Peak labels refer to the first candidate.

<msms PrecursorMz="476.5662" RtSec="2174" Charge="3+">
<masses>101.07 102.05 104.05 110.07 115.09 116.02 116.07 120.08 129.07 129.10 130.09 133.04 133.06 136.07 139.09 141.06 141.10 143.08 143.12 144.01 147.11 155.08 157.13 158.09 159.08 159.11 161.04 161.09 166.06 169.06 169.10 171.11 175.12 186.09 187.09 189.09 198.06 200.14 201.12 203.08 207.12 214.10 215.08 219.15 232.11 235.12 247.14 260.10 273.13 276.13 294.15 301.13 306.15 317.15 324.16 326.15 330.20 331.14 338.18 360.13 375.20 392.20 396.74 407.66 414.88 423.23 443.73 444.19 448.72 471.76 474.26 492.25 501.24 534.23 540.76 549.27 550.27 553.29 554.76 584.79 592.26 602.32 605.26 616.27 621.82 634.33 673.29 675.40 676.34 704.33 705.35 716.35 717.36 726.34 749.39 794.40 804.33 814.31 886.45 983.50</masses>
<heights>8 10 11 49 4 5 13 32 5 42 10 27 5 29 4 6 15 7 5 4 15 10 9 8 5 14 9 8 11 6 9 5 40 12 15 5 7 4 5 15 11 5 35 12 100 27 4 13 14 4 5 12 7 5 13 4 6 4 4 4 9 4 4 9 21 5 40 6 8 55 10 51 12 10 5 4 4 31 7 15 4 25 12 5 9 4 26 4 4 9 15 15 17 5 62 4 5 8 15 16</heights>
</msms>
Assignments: y1 175.12, y3 375.20, y4 474.26, y5 602.32, y6 749.39, y7 886.45, y7++ 443.73, y8 983.50, y8++ 492.25, y9++ 549.27, y10++ 584.79, y11++ 634.33, b2 260.10, b3 331.14, y1-NH3 158.09, y9-NH3++ 540.76, a1 133.04, a2 232.11, Imm-Q 101.07, Imm-E 102.05, Imm-H 110.07, Imm-F 120.08
Likeliest peptide: C[Carbamidomethyl]VANPHFQVAER
Confidence in the match: near certain, 99%
Other candidates: none
Mass error: -0.6 ppm; Bond coverage: 10 of 11; Precursor neutral mass: 1426.677 Da; Stretches of unproven order: A10-E11

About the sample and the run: The sample material stems from Sparus aurata. Conditions of this sample: material: skin mucus; treatment: hypoxia. Enzymatic digestion was performed using trypsin. Analysis was carried out on Q Exactive.